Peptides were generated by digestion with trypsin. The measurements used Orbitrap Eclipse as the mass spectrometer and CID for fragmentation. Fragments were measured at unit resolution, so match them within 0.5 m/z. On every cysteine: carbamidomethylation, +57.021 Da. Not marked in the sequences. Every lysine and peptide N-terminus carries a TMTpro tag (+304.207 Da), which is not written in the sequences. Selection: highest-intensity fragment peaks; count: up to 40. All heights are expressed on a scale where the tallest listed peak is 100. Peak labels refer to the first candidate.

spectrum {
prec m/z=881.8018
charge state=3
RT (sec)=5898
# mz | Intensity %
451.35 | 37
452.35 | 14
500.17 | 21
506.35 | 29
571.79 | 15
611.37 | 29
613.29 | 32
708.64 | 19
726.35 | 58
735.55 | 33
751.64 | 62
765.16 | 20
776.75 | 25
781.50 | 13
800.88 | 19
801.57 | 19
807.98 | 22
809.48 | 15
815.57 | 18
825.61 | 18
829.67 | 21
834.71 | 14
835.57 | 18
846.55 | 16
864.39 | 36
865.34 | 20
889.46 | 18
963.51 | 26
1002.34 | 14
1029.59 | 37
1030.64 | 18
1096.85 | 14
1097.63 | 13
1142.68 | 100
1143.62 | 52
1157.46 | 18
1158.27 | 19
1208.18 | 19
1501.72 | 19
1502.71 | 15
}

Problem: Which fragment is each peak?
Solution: 451.35 is y(1) +K; 611.37 is y(2) +C; 726.35 is y(3) +D; 889.46 is y(4) +Y; 1501.72 is y(10); 751.64 is y(10) 2+; 807.98 is y(11) 2+ +L; 781.50 is b(4); 1029.59 is b(6) +TF; 1142.68 is b(7) +L; 1096.85 is b(16) 2+; 452.35 is y(1) iso1; 1030.64 is b(6) iso1; 1143.62 is b(7) iso1; 1502.71 is y(10) iso1

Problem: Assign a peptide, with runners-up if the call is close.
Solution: ISYLTFLPSADEIYDCK
Match confidence: 0.99

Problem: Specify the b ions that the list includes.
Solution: b4, b6, b7 and b16.

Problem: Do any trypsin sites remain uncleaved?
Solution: Missed cleavages: none.

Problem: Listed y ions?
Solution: y1, y2, y3, y4, y10 and y11.